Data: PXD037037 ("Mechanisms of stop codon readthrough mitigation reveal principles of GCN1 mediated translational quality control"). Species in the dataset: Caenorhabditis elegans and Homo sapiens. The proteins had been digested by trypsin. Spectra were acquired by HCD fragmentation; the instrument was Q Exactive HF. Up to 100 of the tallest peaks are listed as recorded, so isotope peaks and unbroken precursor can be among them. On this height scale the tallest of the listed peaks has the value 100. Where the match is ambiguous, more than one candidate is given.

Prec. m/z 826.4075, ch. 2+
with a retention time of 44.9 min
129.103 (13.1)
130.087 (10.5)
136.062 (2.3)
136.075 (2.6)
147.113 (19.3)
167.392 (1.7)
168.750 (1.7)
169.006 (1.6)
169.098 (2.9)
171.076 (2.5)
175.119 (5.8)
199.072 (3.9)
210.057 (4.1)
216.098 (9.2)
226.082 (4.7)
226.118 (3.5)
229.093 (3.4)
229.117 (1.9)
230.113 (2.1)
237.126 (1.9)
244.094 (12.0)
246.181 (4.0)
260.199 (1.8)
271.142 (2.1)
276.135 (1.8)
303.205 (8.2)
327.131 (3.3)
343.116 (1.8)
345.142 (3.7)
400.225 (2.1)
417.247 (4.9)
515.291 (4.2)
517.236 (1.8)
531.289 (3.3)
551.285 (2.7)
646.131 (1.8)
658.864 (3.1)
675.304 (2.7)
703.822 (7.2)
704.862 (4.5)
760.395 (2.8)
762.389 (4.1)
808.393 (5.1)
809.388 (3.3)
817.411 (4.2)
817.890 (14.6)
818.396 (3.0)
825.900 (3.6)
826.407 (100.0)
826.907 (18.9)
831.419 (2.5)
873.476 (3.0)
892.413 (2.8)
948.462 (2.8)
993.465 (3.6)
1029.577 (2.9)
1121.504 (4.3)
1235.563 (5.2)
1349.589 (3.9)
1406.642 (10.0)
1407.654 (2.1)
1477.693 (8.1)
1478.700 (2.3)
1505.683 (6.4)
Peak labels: y1 +K 147.113, y2 +V 246.181, y3 +G 303.205, y4 +N 417.247, y5 +N 531.289, y7 +TQ 760.395, y8 +L 873.476, y9 +R 1029.577, y9++ 515.291, y12++ +TYD 704.862, b2 +NE 244.094, b3 +T 345.142, b7 892.413, b8 +T 993.465, b9 +Q 1121.504, b10 +N 1235.563, b11 +N 1349.589, b11++ 675.304, b12 +G 1406.642, b12++ 703.822, b13 +V 1505.683, y1-H2O 129.103, y1-NH3 130.087, y4-NH3 400.225, b2-H2O 226.082, b3-H2O 327.131, a2 216.098, a13 1477.693, p-H2O++ 817.411, p-NH3++ 817.890, p++ 826.407, int(NN) 229.093, int(TQ) 230.113, int(NGV) 271.142, Imm-Y 136.075, p-NH3++ isotope 818.396, p++ isotope 826.907, b12 isotope 1407.654, a13 isotope 1478.700
Candidates:
- NETYDRLTQNNGVK [almost certain]
Modified residues: none
Formula: C68H110N22O26
Calculated monoisotopic mass: 1650.7962 Da
Backbone bonds with an ion: 11 of 13
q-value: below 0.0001
Source protein: K Homology domain-containing protein (vgln-1, Q17832)
Protein positions: 227-240
Organism: Caenorhabditis elegans
Observed mass: 1650.800 Da